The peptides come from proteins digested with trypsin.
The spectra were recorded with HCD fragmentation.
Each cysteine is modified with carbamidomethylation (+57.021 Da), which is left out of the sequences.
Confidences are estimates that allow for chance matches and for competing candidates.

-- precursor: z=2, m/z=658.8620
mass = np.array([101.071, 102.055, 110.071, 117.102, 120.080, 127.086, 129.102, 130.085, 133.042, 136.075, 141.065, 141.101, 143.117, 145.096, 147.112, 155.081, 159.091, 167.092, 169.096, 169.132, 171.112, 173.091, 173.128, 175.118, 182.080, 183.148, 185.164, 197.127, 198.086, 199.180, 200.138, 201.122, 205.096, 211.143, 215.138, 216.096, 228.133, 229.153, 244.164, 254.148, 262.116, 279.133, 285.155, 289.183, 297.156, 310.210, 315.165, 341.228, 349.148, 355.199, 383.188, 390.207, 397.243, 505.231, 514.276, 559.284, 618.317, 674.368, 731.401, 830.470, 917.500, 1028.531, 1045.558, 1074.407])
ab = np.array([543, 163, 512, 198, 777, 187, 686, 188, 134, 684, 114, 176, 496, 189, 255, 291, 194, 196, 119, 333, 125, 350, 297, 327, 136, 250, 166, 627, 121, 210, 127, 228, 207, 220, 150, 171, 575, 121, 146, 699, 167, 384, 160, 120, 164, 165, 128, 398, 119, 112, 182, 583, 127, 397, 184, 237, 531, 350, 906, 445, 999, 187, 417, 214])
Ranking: {"ATVQSVLLDSAGR": "99%"}
PTMs: none
Cleavages seen: 9 of 12
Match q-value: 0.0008
Precursor neutral mass: 1315.709 Da
Stretches of unproven order: A1-T2, S10-G12
Peak annotations:
101.071	immonium Q
145.096	a2
155.081	b2-H2O
173.091	b2
175.118	y1
198.086	SAG-H2O internal
216.096	SAG internal
244.164	a3
254.148	b3-H2O
297.156	VQS-H2O internal
315.165	VQS internal
383.188	b4-NH3
390.207	y4
505.231	y5
514.276	y10-H2O++
618.317	y6
731.401	y7
830.470	y8
917.500	y9
1028.531	y10-NH3
1045.558	y10